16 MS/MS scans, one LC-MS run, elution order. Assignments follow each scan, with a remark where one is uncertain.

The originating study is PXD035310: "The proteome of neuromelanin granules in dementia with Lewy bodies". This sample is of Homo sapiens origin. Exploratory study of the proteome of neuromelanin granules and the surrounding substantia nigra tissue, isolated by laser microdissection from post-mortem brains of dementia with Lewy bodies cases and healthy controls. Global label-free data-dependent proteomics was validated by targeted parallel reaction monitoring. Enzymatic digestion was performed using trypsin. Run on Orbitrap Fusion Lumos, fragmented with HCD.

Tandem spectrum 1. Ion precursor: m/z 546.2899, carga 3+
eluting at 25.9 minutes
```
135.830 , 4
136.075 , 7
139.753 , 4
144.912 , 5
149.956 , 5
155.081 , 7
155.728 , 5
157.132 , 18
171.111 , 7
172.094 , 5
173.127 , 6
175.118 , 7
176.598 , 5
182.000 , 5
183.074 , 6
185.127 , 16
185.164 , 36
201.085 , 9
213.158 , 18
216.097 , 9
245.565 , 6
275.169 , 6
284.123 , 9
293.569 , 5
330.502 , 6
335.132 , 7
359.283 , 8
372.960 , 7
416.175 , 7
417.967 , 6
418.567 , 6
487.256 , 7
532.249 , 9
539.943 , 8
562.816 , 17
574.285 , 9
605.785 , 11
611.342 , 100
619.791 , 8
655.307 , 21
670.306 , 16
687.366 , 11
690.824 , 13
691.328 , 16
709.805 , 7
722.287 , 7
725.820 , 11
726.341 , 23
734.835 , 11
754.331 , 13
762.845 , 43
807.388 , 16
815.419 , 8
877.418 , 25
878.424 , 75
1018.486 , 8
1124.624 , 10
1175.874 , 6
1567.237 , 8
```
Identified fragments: {"b2-H2O": 183.074, "b2": 201.085, "b3-H2O": 284.123, "b4": 416.175, "y9++": 562.816, "y10++": 611.342, "y5": 687.366, "y6": 815.419, "y9": 1124.624}
Match: EATNPPVIQEEK(cam)PK (15%); alternatively EATNPPVIQE(cam)EKPK (10%); alternatively EATNPPVIQEE(cam)KPK (10%); alternatively EATNPPVIQEEKPK(cam) (5%)
Positional isomers that this scan does not fully resolve.
Neutral mass: 1635.848 Da

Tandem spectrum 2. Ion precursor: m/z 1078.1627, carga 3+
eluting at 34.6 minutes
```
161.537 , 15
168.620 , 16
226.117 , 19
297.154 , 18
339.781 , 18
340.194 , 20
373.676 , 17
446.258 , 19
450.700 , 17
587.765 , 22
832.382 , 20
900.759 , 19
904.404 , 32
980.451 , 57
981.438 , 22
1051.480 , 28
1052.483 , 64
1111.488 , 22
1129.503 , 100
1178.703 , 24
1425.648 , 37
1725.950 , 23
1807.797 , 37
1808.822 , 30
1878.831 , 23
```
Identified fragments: {"int PQ": 226.117, "b3-H2O": 297.154, "b18-NH3++": 832.382, "y18++": 904.404, "y10": 980.451, "y11": 1051.480, "y21++": 1052.483, "b12-H2O": 1111.488, "b12": 1129.503, "b15": 1425.648, "y18": 1807.797, "y19": 1878.831}
Match: KGEGDAATEQAAPQAPASSEEK(fo)AGSAETESATK (30%)
Neutral mass: 3231.466 Da

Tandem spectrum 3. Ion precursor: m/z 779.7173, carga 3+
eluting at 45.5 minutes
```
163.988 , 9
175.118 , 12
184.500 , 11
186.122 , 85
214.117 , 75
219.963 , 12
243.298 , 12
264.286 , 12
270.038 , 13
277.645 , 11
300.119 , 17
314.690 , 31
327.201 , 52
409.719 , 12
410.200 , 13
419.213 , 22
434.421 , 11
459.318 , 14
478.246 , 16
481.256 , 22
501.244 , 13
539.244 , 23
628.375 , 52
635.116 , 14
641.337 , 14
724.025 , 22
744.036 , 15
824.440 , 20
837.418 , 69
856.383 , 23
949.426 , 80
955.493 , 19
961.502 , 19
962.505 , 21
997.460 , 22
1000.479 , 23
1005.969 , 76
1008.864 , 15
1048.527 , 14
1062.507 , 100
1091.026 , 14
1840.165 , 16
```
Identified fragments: {"a2": 186.122, "b2": 214.117, "b3": 327.201, "y7++": 419.213, "y7": 837.418, "y15++": 856.383, "y16++": 949.426, "y17-NH3++": 997.460, "y8": 1000.479, "y17++": 1005.969, "y18++": 1062.507}
Match: NVIIWGNHSSTQYPDVNH(cam)AK (30%); alternatively NVIIWGNHSSTQYPD(cam)VNHAK (10%)
Positional isomers that this scan does not fully resolve.
Neutral mass: 2336.130 Da

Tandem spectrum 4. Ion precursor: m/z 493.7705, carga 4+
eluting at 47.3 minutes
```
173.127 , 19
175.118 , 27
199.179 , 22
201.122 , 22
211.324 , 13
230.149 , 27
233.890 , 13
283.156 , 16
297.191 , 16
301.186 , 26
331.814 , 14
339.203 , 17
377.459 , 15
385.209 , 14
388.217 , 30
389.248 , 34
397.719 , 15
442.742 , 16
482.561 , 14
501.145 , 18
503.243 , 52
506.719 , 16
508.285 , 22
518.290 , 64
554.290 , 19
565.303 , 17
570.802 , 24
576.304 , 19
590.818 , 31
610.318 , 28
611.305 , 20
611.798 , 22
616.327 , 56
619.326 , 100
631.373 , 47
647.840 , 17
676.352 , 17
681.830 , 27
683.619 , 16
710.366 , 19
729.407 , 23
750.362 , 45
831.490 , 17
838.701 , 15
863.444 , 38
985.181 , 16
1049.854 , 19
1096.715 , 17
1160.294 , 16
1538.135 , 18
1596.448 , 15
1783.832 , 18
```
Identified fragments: {"y1": 175.118, "y3": 389.248, "b4": 508.285, "y4": 518.290, "y9++": 570.802, "y10-H2O++": 610.318, "y10++": 619.326, "y5": 631.373, "y11++": 676.352, "y7": 831.490}
Match: KHLEINPDH(cam)SIIETLR (40%); alternatively KHLEINPD(cam)HSIIETLR (10%); alternatively (cam)-KHLEINPDHSIIETLR (10%); alternatively KH(cam)LEINPDHSIIETLR (10%)
Positional isomers that this scan does not fully resolve.
Neutral mass: 1971.053 Da

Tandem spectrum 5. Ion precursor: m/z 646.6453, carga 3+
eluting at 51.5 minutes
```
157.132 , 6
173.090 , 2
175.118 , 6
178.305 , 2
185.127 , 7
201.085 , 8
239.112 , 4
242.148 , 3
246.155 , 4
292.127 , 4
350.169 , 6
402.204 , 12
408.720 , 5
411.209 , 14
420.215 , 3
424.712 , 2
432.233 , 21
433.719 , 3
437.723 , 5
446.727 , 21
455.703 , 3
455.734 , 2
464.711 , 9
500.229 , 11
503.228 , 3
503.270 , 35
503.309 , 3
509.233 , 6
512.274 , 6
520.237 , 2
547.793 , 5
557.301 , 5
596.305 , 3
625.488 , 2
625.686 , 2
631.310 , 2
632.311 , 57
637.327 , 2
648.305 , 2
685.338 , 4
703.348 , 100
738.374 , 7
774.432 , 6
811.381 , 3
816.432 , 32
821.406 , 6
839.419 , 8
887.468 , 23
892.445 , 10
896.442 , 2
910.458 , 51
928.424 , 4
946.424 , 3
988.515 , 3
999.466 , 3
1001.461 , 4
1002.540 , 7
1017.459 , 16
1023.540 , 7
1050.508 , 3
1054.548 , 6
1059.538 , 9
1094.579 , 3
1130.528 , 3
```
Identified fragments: {"y1": 175.118, "y8++": 408.720, "b7-NH3": 685.338, "y8": 816.432, "y16++": 839.419, "y9": 887.468, "y17++": 896.442, "y10": 988.515}
Match: GSNRSSLMDTADGVPVSSR with an M+2 precursor (25%); alternatively GSN(deam)RSSLMDTADGVPVSSR with an M+1 precursor (20%)
The 1 Da shift has two readings: isotope or deamidation.
Neutral mass: 1936.914 Da (M+2 peak)

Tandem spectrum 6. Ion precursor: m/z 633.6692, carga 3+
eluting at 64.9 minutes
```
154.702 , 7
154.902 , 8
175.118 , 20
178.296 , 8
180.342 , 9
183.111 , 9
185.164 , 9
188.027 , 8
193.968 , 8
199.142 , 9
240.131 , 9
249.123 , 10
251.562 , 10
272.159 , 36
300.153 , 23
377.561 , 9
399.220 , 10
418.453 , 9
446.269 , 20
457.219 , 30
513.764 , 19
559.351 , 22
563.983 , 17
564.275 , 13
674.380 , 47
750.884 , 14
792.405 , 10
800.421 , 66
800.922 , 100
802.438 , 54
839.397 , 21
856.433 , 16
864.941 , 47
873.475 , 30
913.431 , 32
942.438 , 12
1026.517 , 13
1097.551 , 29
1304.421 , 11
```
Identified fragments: {"y1": 175.118, "a2": 272.159, "b2": 300.153, "b3": 399.220, "y4": 446.269, "b7++": 457.219, "b8++": 513.764, "y5": 559.351, "y6": 674.380, "y13++": 750.884, "y14++": 800.421, "y14++ isotope": 800.922, "y7": 802.438, "y15-NH3++": 856.433, "y15++": 864.941, "y8": 873.475, "b7": 913.431, "b8": 1026.517, "b9": 1097.551}
Match: (cam)-LEVERDNLAQDLATVR (85%)
Mass error: +0.0 ppm
Cleavages seen: 10 of 15
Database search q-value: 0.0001
Neutral mass: 1897.986 Da
Residues whose order the peaks leave open: E4-N7, A13-V15

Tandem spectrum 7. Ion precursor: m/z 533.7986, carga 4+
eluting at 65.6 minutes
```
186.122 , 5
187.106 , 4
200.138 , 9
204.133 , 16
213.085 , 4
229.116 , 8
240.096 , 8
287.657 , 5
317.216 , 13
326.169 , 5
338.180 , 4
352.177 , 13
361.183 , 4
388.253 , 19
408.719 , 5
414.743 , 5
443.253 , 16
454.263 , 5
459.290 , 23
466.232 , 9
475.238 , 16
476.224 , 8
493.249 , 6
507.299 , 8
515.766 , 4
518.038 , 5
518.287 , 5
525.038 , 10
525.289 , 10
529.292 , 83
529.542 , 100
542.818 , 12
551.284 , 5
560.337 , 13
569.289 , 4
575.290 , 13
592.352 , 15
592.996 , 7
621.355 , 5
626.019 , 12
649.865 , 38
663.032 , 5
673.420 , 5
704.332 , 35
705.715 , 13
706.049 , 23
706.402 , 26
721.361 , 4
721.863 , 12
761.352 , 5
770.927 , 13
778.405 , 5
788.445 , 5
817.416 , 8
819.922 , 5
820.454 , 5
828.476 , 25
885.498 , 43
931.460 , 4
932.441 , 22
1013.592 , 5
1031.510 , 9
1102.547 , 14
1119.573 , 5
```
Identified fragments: none
Match: no peptide assigned
Neutral mass: 2131.165 Da

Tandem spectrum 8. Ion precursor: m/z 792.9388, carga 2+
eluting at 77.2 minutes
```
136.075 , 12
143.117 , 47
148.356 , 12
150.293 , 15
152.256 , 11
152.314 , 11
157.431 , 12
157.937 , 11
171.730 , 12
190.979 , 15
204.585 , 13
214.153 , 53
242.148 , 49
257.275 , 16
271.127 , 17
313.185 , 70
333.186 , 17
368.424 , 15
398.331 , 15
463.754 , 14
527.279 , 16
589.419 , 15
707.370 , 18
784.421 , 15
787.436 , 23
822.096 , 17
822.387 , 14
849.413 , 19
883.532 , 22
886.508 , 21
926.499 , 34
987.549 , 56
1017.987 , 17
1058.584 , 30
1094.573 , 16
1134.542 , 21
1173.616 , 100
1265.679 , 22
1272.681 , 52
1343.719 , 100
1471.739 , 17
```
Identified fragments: {"a1": 143.117, "a2": 214.153, "b2": 242.148, "b3": 313.185, "y3": 333.186, "b5": 527.279, "precursor-NH3++": 784.421, "y7": 787.436, "y8": 886.508, "y9": 987.549, "y10": 1058.584, "y11": 1173.616, "y12": 1272.681, "y13": 1343.719}
Match: (cam)-LAAVDATVNQVLASR (65%)
Neutral mass: 1583.863 Da

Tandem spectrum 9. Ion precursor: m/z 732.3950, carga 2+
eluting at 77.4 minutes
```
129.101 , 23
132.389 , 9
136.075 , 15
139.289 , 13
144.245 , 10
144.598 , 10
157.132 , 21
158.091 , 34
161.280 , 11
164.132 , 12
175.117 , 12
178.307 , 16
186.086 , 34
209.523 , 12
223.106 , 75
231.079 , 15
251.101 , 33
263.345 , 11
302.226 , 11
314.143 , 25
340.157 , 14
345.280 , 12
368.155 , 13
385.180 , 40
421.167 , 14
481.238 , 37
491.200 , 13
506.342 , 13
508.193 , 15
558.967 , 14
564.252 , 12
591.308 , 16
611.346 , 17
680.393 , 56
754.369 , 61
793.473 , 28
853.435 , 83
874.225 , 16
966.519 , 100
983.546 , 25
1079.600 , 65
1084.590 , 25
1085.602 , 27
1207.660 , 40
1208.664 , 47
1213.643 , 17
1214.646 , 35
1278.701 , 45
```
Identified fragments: {"Y immonium": 136.075, "a2": 158.091, "y1": 175.117, "b2": 186.086, "b4": 314.143, "b5": 385.180, "y5": 591.308, "b7": 611.346, "y6": 754.369, "y7": 853.435, "y8": 966.519, "y9": 1079.600, "y11": 1207.660, "y11 isotope": 1208.664, "y12": 1278.701}
Match: (cam)-GAAGALLVYDITSR (55%)
Neutral mass: 1462.775 Da

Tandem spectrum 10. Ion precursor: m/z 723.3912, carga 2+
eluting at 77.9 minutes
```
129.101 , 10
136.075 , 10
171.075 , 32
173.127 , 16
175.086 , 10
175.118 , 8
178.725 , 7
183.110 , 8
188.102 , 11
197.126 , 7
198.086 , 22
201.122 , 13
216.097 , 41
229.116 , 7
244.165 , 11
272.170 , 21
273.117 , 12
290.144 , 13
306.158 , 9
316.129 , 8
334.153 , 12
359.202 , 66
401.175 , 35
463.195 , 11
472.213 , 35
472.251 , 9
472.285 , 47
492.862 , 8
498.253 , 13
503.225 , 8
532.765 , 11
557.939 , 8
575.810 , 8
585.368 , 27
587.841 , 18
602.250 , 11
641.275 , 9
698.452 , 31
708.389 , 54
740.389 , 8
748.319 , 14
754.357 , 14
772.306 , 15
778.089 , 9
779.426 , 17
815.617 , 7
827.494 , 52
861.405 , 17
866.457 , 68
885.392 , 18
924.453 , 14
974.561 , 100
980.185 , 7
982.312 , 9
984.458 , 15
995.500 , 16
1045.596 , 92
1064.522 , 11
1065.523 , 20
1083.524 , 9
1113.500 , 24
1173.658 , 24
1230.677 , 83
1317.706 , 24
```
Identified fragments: {"int LS-CO": 173.127, "y1": 175.118, "int LS-H2O": 183.110, "a2": 188.102, "b2-H2O": 198.086, "int LS": 201.122, "b2": 216.097, "y2": 272.170, "b3": 273.117, "y3": 359.202, "b4": 401.175, "b5": 472.213, "y4": 472.285, "y5": 585.368, "b6-NH3": 602.250, "y6": 698.452, "b7": 748.319, "y7": 827.494, "b8": 861.405, "y8": 974.561, "y9": 1045.596, "y10": 1173.658, "y11": 1230.677, "y12": 1317.706}
Match: (cam)-ASGQAFELILSPR (90%)
Mass error: +0.3 ppm
Cleavages seen: 12 of 12
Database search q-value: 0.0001
Neutral mass: 1444.768 Da
Residues whose order the peaks leave open: none

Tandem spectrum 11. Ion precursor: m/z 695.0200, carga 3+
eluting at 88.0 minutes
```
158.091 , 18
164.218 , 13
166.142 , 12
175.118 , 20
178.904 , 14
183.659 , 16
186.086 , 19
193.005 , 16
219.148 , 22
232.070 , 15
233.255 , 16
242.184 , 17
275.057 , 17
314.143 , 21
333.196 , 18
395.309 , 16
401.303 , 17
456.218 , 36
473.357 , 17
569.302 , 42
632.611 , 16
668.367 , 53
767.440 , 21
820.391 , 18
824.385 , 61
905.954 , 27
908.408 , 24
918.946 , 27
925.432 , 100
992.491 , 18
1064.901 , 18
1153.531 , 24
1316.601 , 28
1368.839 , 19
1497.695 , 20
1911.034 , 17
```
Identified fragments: {"a2": 158.091, "y1": 175.118, "b2": 186.086, "b3": 314.143, "b5": 456.218, "b6": 569.302, "b7": 668.367, "b8": 767.440, "y7": 824.385, "y8-NH3": 908.408, "y8": 925.432, "y10": 1153.531, "y11": 1316.601, "y13-NH3": 1497.695}
Match: (cam)-GAQAAIVVYDITNTDTFAR (70%)
Neutral mass: 2082.038 Da

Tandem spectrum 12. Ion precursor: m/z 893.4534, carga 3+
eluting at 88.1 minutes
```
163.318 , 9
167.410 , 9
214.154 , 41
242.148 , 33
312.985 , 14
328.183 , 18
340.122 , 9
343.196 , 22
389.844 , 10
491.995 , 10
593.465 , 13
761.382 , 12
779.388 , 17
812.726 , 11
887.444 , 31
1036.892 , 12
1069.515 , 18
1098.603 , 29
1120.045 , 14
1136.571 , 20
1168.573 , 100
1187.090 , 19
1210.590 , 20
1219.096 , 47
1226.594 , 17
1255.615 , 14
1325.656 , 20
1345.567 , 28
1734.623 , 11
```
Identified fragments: {"a2": 214.154, "b2": 242.148, "b3": 343.196, "b7": 761.382, "y22+++": 779.388, "precursor-H2O+++": 887.444, "y20++": 1069.515, "y21++": 1120.045, "y22-CH4SO++": 1136.571, "y22++": 1168.573, "y23-CH4SO++": 1187.090, "y23-NH3++": 1210.590, "y23++": 1219.096, "y12": 1226.594, "y13": 1325.656}
Match: (cam)-LATPTYGDLNHLVSATM(ox)SGVTTSLR (35%)
Neutral mass: 2677.338 Da

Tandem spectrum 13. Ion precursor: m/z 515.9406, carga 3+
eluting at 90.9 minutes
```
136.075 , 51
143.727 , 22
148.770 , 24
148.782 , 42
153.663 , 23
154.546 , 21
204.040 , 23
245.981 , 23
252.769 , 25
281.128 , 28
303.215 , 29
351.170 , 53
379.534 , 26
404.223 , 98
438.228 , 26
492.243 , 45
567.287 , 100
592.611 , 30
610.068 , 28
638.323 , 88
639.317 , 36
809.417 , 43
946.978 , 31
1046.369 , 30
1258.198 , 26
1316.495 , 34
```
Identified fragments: {"Y immonium": 136.075, "y4": 404.223, "b4": 492.243, "y5": 567.287, "y6": 638.323, "b5": 639.317, "b7": 809.417}
Match: (cam)-YSALFLGVAYGATR (40%)
Neutral mass: 1544.800 Da

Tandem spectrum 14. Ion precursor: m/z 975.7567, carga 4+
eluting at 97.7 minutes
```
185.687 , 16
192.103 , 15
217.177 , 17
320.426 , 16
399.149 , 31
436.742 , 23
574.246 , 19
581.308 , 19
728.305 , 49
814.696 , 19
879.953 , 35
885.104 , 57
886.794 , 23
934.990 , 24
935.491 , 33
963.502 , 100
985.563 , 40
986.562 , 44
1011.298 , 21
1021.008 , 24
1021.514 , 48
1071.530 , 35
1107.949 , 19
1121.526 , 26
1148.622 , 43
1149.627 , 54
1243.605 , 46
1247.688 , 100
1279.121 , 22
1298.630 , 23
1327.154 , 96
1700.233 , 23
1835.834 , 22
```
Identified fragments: {"int PADD": 399.149, "b9++": 436.742, "b17++": 879.953, "y25+++": 885.104, "y18++": 963.502, "b10": 985.563, "b10 isotope": 986.562, "y19++": 1021.008, "y19++ isotope": 1021.514, "y20++": 1071.530, "b11": 1148.622, "b11 isotope": 1149.627, "b12": 1247.688, "y25++": 1327.154}
Match: KGSITSVQAIYVPADDLTDPAPATTFAH(cam)LDATTVLSR (20%); alternatively KGSITSVQAIYVPADDLTDPAPATTFAHLD(cam)ATTVLSR (5%)
Positional isomers that this scan does not fully resolve.
Neutral mass: 3898.998 Da

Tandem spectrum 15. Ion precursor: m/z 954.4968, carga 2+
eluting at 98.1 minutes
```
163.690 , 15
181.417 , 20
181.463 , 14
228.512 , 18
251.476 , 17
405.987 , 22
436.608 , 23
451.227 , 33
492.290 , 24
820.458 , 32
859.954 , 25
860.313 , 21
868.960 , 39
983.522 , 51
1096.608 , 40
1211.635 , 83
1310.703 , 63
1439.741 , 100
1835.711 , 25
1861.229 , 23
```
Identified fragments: {"b5-H2O": 451.227, "y4": 492.290, "y7": 820.458, "y15-H2O++": 859.954, "y15++": 868.960, "y8": 983.522, "y9": 1096.608, "y10": 1211.635, "y11": 1310.703, "y12": 1439.741}
Match: GNPTVEVDLYTAK(fo)GLFR (85%); alternatively GNPTVEVDLYT(fo)AKGLFR (5%)
Positional isomers that this scan does not fully resolve.
Mass error: +0.1 ppm
Cleavages seen: 8 of 16
Neutral mass: 1906.979 Da
Residues whose order the peaks leave open: G1-N2, P3-V5, T11-K13, G14-R17

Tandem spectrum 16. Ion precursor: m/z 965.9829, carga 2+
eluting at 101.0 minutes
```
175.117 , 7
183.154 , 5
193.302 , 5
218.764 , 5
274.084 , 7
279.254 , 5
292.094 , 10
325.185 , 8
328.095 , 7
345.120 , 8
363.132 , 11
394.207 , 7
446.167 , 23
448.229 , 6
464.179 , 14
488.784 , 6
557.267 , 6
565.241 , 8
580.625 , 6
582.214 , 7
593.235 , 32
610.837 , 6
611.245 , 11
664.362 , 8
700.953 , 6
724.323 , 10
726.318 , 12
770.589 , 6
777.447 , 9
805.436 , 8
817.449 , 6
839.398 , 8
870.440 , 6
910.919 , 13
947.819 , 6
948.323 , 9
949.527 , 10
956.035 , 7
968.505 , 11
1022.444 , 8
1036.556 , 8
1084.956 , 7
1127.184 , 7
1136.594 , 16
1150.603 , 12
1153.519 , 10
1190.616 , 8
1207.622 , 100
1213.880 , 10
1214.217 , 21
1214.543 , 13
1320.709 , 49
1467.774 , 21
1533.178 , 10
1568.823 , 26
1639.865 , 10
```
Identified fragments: {"b2-H2O": 274.084, "b2": 292.094, "b3-H2O": 345.120, "b3": 363.132, "b4-H2O": 446.167, "b4": 464.179, "b5-H2O": 593.235, "b5": 611.245, "y5": 664.362, "b6": 724.323, "y6": 777.447, "y8": 949.527, "y9": 1036.556, "y10": 1150.603, "y11": 1207.622, "y12": 1320.709, "y13": 1467.774, "y14": 1568.823, "y15": 1639.865}
Match: (cam)-M(ox)SATFIGNSTAIQELFK (70%)
Neutral mass: 1929.951 Da